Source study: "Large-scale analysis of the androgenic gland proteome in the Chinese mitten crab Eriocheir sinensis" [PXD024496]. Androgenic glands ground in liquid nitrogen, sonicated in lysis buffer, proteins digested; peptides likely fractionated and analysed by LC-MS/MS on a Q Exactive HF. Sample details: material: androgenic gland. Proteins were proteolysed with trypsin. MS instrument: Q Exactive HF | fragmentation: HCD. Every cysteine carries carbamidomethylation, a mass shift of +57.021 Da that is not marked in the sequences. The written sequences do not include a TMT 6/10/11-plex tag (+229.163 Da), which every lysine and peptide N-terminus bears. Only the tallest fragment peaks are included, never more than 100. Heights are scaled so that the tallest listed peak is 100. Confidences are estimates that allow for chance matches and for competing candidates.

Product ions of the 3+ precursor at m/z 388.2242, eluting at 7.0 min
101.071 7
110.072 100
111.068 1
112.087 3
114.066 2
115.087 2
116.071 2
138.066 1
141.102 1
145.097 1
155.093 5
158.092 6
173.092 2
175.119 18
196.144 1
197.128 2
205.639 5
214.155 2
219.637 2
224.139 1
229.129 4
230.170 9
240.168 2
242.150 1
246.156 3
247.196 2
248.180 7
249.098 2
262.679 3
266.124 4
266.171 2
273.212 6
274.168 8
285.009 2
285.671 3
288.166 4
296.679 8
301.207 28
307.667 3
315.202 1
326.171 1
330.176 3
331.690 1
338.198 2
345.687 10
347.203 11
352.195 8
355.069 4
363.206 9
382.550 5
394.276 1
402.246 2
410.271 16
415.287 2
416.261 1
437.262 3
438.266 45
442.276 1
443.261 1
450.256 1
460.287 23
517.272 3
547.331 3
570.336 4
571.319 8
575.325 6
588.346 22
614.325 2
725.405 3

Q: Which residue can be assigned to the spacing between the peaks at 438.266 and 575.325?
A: The spacing of 137.059 matches histidine (H), whose residue mass is 137.059.

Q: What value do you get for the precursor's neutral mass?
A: 1161.651 Da, the result of (m/z minus 1.00728) times 3.

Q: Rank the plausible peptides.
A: AHHQLTAR (99%)

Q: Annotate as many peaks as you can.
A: 110.07 H immonium, 438.27 b2, 301.21 b1, 460.29 y4, 588.35 y5, 175.12 y1, 410.27 a2, 347.20 y3, 363.21 y6++, 230.17 whole tag, 352.20 b4++, 571.32 y5-NH3, 101.07 Q immonium, 575.33 b3, 273.21 a1, 158.09 y1-NH3, 382.55 precursor-NH3+++, 288.17 b3++, 229.13 y2-NH3, 266.12 internal HQ, 570.34 y5-H2O, 246.16 y2, 285.67 y5-H2O++, 725.41 y6, 112.09 R-NH3 immonium, 330.18 y3-NH3, 547.33 a3, 173.09 internal TA, 214.16 internal QL-CO, 219.64 b2++, 443.26 y4-NH3, 450.26 b6-H2O++, 242.15 internal QL, 442.28 y4-H2O, 145.10 internal TA-CO

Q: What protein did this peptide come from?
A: Hemocyanin subunit 1 (A0A8K1X2Y2), residues 221 to 228.